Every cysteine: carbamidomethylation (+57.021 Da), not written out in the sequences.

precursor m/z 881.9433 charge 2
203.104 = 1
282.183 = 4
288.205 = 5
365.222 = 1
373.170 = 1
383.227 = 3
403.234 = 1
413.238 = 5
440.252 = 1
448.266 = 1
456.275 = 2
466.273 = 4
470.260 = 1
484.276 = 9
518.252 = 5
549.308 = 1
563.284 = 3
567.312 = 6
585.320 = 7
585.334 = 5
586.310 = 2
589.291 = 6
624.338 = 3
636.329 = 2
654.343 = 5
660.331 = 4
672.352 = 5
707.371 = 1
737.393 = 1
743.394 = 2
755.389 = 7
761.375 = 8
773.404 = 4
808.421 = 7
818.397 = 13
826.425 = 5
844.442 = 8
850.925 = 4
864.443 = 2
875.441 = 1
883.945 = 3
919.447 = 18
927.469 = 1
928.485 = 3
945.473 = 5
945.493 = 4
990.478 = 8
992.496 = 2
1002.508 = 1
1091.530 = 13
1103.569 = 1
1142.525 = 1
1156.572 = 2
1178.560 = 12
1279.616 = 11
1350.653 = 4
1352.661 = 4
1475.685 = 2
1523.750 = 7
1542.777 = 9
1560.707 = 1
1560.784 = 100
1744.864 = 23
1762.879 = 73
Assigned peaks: y2 +IR (288.205), y3 +D (403.234), y4 +D (518.252), y5 +A (589.291), y6 +A (660.331), y7 +T (761.375), y8 +G (818.397), y9 +T (919.447), y10 +A (990.478), y11 +T (1091.530), y12 +S (1178.560), y13 +T (1279.616), y14 +A (1350.653), y16 +PI (1560.784), b2 +TT (203.104), b4 +PI (413.238), b5 +A (484.276), b6 +T (585.320), b7 +S (672.352), b8 +T (773.404), b9 +A (844.442), b10 +T (945.493), b11 +G (1002.508), b12 +T (1103.569), b16 (1475.685), y16-H2O (1542.777), b5-H2O (466.273), b6-H2O (567.312), b7-H2O (654.343), b8-H2O (755.389), b9-H2O (826.425), b10-H2O (927.469), b13-H2O (1156.572), prec (1762.879), internal-PIA (282.183), internal-TPIA (383.227), internal-PIATS (470.260)
Likeliest peptide: TTPIATSTATGTAADDIR
Assignment confidence: 0.99
Modified residues: none; Chemical formula: C72H123N21O30; Precursor error: -1.4 ppm; Bond coverage: 14 of 17; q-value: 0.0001; From protein: Autotransporter protein (CCNA_00290, A0A0H3C5K7); Location: 37-54; Measured neutral mass: 1761.872 Da

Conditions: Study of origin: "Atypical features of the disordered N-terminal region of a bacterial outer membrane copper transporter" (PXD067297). Sample organism: Caulobacter vibrioides NA1000. Experimental condition: strain: NA1000; medium: PYE. Proteins were proteolysed with trypsin. The instrument was timsTOF Pro.